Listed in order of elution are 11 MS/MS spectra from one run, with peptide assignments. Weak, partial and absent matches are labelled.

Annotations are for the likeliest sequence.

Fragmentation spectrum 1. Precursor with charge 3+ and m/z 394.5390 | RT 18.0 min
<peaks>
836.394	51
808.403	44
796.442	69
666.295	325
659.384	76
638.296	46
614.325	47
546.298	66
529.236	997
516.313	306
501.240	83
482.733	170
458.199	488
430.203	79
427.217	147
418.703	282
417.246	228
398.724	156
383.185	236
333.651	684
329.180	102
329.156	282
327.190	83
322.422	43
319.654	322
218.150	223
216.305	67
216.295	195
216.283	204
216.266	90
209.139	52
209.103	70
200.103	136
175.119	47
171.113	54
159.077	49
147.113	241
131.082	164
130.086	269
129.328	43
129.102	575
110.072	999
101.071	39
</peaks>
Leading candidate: unidentified

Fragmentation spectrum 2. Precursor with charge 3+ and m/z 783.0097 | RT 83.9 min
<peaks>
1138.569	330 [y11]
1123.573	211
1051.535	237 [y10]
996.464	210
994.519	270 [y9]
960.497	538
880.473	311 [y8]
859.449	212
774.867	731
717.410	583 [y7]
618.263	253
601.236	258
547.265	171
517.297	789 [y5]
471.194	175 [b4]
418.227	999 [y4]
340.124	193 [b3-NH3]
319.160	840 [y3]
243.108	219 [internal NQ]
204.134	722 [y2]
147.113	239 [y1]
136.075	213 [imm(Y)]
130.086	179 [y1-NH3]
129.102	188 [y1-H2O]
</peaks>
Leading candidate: NNQNC[Carbamidomethyl]GEEEMSGNYTVVVDGK as its M+3 isotope
Match confidence: fairly confident, 90%

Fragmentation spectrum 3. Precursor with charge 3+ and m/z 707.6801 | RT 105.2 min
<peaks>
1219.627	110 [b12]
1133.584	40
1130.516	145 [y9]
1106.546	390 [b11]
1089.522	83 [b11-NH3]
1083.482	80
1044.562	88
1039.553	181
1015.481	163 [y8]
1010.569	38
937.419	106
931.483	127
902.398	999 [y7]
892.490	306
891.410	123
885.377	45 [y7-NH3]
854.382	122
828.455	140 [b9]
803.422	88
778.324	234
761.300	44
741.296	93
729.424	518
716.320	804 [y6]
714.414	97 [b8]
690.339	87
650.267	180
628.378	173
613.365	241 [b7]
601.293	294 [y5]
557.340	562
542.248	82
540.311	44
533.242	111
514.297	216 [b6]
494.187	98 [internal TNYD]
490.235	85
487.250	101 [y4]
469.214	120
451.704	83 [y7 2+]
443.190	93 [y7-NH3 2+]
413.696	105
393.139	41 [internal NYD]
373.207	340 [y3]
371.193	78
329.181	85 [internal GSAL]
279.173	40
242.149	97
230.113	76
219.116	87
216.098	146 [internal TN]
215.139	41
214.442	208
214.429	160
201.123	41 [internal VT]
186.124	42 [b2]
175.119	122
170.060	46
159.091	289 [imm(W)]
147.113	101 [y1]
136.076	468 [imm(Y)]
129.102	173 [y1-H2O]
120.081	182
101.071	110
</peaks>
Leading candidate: GKGSALVTNYDIWN[Deamidated]NNPEK
Match confidence: fairly confident, 90%
Lower-ranked matches: GKGSALVTNYDIWNN[Deamidated]NPEK (doubtful, 10%)
Too few site-determining ions to place the modification firmly.

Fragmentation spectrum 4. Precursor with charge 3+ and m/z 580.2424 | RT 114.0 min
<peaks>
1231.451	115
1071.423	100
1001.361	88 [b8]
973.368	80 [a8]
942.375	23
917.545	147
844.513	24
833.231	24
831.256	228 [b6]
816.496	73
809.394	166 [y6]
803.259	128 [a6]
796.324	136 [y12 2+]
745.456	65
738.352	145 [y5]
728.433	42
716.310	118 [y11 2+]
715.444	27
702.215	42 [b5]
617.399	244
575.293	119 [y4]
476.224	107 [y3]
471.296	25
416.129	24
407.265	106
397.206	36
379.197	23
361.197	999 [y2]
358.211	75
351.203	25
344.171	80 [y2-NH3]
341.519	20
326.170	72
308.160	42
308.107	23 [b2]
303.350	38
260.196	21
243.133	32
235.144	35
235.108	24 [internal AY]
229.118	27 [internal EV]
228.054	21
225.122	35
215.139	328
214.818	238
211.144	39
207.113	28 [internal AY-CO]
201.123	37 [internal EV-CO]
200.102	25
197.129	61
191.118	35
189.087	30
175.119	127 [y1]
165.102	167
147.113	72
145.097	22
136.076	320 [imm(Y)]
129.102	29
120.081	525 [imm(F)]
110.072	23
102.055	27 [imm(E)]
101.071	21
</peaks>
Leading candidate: FC[Carbamidomethyl]EENEVAYVDWR, carrying a sodium ion in place of a proton (+21.982 Da) at an undetermined site
Match confidence: fairly confident, 90%

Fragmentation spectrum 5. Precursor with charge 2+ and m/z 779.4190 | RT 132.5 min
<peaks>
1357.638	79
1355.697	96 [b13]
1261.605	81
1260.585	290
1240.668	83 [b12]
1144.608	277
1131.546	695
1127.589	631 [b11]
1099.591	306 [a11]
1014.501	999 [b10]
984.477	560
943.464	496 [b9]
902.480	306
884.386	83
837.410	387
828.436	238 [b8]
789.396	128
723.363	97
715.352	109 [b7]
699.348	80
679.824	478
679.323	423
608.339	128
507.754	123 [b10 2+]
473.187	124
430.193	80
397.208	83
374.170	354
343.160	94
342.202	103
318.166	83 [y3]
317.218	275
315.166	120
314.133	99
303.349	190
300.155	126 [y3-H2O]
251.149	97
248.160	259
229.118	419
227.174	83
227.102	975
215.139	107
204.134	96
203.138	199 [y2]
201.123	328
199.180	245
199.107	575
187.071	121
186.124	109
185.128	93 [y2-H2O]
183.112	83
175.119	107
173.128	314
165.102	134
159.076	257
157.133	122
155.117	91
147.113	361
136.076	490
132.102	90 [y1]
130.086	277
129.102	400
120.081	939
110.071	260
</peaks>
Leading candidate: AMRPSATLN[Deamidated]AIIDAI
Match confidence: confident, 99%

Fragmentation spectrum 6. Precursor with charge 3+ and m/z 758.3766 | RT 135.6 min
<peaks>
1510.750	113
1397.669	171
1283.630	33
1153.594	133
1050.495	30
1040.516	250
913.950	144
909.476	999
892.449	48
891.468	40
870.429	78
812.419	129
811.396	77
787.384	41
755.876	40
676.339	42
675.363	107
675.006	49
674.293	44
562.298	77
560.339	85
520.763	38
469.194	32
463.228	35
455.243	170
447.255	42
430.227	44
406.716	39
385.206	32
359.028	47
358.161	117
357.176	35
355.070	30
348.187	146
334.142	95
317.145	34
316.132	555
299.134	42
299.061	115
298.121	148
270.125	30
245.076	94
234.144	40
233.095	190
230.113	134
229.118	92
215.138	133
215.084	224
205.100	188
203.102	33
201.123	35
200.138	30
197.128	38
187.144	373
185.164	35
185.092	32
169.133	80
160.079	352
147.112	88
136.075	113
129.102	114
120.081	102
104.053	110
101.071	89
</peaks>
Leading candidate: none found

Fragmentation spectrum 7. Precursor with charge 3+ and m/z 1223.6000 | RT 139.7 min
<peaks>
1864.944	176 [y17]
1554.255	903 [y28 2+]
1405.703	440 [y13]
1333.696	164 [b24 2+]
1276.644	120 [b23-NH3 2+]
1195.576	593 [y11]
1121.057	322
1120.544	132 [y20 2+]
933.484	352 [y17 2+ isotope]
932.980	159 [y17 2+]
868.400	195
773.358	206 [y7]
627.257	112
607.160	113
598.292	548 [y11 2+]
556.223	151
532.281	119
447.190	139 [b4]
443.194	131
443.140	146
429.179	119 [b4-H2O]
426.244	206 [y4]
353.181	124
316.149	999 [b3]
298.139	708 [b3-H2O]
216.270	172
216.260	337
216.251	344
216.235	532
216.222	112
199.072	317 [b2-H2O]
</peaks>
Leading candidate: ESVMLP[Oxidation]ADDIALRPYDPYKAPLPPIDSEMPPGR as its M+2 isotope
Match confidence: leaning, 70%
Lower-ranked matches: ESVMLPADDIALRP[Oxidation]YDPYKAPLPPIDSEMPPGR as its M+2 isotope (doubtful, 15%)
Too few site-determining ions to place the modification firmly.

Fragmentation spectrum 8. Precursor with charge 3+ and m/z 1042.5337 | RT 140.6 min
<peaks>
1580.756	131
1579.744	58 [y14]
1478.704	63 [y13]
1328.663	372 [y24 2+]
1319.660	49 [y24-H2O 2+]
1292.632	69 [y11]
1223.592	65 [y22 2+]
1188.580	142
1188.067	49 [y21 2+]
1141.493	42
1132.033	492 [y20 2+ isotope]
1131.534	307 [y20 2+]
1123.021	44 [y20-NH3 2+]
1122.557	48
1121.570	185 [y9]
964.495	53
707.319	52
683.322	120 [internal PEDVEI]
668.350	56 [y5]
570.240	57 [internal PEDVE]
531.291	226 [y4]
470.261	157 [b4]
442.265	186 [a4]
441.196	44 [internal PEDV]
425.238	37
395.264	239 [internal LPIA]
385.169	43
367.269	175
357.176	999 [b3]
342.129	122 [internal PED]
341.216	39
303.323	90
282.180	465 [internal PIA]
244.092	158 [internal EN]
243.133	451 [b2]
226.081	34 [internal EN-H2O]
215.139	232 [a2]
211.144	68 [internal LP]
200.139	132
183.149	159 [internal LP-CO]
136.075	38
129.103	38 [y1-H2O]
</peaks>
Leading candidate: VE[Methyl]NLPIALPEDVEITGEGNPLENHPTWK
Match confidence: tentative, 40%

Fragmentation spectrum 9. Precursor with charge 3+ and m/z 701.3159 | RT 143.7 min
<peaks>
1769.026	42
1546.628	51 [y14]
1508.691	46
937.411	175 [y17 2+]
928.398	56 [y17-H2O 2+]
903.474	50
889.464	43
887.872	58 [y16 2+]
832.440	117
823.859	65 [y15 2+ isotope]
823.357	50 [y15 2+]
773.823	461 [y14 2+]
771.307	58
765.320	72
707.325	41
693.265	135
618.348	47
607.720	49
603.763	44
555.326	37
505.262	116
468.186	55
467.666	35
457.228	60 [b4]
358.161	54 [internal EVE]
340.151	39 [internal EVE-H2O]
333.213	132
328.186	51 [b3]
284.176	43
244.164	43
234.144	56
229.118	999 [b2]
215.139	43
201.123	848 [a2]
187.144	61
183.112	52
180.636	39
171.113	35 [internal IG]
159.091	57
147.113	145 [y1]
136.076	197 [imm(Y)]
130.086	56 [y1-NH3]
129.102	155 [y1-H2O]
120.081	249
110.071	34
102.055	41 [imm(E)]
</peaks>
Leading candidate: VEVEVPEDYMGDVIGDVAK with a calcium ion in place of two protons (+37.947 Da); the site is not settled
Match confidence: tentative, 40%

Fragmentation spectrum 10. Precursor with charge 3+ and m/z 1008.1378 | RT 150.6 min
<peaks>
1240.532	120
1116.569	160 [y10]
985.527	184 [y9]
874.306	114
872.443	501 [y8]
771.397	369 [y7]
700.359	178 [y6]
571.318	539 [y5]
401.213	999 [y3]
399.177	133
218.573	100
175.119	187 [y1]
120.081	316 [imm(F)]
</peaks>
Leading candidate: SAYDVTMEALEIGGFSSM[Oxidation]MITAEGIPER as its M+1 isotope
Match confidence: tentative, 45%
Lower-ranked matches: SAYDVTM[Oxidation]EALEIGGFSSMMITAEGIPER as its M+1 isotope (tentative, 40%)
Too few site-determining ions to place the modification firmly.

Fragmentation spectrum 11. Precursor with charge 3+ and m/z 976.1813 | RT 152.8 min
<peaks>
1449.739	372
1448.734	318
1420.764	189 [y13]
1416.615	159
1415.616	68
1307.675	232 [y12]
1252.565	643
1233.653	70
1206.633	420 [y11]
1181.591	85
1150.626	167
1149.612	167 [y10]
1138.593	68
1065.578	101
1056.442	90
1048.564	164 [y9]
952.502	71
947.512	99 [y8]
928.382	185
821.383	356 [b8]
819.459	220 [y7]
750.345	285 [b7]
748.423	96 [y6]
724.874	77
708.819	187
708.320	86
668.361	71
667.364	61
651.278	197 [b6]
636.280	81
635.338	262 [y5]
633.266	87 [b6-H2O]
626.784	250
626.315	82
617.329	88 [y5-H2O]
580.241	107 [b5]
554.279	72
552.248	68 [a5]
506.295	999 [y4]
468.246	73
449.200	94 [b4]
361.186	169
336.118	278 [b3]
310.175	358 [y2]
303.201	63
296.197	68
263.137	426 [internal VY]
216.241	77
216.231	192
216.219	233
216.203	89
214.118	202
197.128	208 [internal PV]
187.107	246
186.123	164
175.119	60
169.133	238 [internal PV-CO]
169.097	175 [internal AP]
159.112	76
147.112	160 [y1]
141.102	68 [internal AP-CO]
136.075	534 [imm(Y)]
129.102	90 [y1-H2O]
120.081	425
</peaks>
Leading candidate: N[Deamidated]GYLMAVAPTSSISILTGTTQAIEPVYK
Match confidence: fairly confident, 90%

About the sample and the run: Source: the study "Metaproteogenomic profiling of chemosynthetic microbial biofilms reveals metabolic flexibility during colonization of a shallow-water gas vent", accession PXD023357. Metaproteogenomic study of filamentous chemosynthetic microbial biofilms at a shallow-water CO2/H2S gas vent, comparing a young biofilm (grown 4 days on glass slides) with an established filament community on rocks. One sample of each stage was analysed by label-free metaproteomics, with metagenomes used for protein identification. Protease: trypsin.